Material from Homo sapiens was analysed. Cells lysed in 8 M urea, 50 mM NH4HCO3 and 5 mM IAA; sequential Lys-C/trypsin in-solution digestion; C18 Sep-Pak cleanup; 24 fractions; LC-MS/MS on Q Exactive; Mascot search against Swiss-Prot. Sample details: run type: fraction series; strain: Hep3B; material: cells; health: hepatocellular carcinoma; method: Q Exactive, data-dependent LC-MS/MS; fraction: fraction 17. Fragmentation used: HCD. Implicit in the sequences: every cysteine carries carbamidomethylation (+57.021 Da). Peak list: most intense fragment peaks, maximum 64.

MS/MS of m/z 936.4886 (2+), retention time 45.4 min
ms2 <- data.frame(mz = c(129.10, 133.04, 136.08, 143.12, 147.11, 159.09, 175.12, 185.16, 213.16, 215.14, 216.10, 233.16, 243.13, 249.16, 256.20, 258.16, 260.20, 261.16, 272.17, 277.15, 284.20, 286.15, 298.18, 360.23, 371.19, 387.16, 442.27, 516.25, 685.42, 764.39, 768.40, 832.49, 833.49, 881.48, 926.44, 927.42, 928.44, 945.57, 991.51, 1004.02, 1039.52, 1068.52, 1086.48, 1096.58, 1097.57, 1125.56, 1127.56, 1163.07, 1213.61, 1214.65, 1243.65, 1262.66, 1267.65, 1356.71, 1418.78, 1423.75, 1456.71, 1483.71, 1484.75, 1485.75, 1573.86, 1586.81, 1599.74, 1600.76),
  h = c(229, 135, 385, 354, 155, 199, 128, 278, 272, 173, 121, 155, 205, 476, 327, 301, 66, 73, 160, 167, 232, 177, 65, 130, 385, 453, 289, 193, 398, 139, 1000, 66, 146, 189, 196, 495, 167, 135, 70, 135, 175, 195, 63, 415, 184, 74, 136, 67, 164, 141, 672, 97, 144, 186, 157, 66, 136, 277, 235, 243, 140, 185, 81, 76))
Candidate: WVTEIFSQIPNN(+0.98)GLPR
Assignment confidence: probable
Not ruled out: WVTEIFSQIPN(+0.98)NGLPR (outside chance)
Modified residues: deamidation on N12
Monoisotopic mass: 1870.9577 Da
Error: +2.6 ppm
From protein: Nardilysin (NRDC, O43847)
Residues: 395-410
Taxon: Homo sapiens
Neutral mass: 1870.963 Da
Order not fixed by the main ion series: W1-V2, S7-Q8, P10-N12, G13-L14
Ion assignments for the first candidate: 159.09: immonium W, 175.12: y1, 258.16: a2, 272.17: y2, 286.15: b2, 442.27: y4, 516.25: b4, 768.40: y7, 881.48: y8, 1096.58: y10, 1243.65: y11, 1356.71: y12, 1485.75: y13, 1586.81: y14